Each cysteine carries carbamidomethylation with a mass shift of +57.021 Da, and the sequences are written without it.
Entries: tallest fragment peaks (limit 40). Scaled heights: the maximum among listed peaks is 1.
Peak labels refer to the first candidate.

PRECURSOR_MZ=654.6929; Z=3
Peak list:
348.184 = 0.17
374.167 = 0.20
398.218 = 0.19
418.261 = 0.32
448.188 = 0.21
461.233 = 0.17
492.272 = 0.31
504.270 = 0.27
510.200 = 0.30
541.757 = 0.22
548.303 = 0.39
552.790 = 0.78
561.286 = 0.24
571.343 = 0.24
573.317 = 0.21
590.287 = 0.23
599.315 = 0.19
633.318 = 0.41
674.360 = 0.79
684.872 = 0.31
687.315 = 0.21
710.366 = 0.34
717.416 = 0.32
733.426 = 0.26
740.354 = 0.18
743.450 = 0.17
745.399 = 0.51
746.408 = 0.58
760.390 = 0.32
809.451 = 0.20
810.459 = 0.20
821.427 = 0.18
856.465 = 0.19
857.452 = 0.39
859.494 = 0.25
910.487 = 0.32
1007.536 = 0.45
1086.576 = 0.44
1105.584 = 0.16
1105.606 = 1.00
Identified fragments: b3 (398.218), y4 (418.261), y9^2+ (504.270), y10^2+ (552.790), b4 (561.286), b5 (674.360), y6 (710.366), b6 (745.399), y7 (809.451), y7 isotope (810.459), y15^2+ (856.465), y8 (910.487), y9 (1007.536), y10-H2O (1086.576)
Match: HLFYLALPPTVYEAVTK
Estimated probability: 99%
Mods: none | Molecular formula: C96H144N20O24 | Mass error: -4.8 ppm | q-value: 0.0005 | Source protein: Glucose-6-phosphate 1-dehydrogenase 2 (G6pd2, P97324) | Location: 136-152 | Species: Mus musculus | Peptide ends: one end was not made by the enzyme

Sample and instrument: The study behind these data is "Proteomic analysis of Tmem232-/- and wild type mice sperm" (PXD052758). The sample was taken from Mus musculus. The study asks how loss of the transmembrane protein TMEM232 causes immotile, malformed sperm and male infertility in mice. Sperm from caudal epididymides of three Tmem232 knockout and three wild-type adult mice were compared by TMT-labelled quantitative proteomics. Sample details: material: sperm from caudal epididymis; time: 8 weeks old; multiplexed genotypes: Tmem232 knockout and wild type. Proteins were subjected to digestion with trypsin. The data come from timsTOF Pro. Processing: isotope clusters collapsed and converted to charge 1; other peaks left as measured.